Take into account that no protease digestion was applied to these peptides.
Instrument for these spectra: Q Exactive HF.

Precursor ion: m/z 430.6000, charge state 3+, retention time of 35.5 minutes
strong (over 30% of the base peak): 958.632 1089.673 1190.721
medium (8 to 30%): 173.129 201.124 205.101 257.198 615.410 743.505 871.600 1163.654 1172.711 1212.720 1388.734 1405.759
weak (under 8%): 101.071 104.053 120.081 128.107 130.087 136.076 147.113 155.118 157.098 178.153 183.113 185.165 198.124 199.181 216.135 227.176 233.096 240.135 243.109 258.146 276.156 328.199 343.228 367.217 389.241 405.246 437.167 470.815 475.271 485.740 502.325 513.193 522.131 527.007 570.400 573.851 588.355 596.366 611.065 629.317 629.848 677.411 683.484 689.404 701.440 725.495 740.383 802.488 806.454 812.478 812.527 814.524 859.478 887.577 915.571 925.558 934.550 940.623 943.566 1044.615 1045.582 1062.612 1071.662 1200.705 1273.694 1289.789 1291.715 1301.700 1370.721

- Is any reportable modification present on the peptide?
  No.

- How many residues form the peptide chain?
  Its length is 11 residues.

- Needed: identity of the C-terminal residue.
  K = lysine.

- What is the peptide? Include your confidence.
    VTMSKKLLIEK (confidence 0.85)
  ISMSKKLLIEK (confidence 0.15)
Another sequence also explains some of the peaks.

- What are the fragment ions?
  1190.721 [y10], 958.632 [y8], 1089.673 [y9], 173.129 [a2], 257.198 [int(KK)], 743.505 [y6], 871.600 [y7], 201.124 [b2], 205.101 [int(TM-CO)], 1172.711 [y10-H2O], 615.410 [y5], 147.113 [y1], 276.156 [y2], 258.146 [y2-H2O], 389.241 [y3], 502.325 [y4], 1289.789 [p], 216.135 [int(SK)], 1071.662 [y9-H2O], 233.096 [int(TM)], 130.087 [y1-NH3], 104.053 [immonium M], 940.623 [y8-H2O], 183.113 [b2-H2O], 199.181 [int(LL-CO)], 725.495 [y6-H2O], 470.815 [y8-H2O++], 475.271 [int(MSKK)], 198.124 [int(SK-H2O)], 227.176 [int(LL)]

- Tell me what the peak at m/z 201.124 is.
  m/z 201.124: b2, the first 2 residues (VT), charge 1+.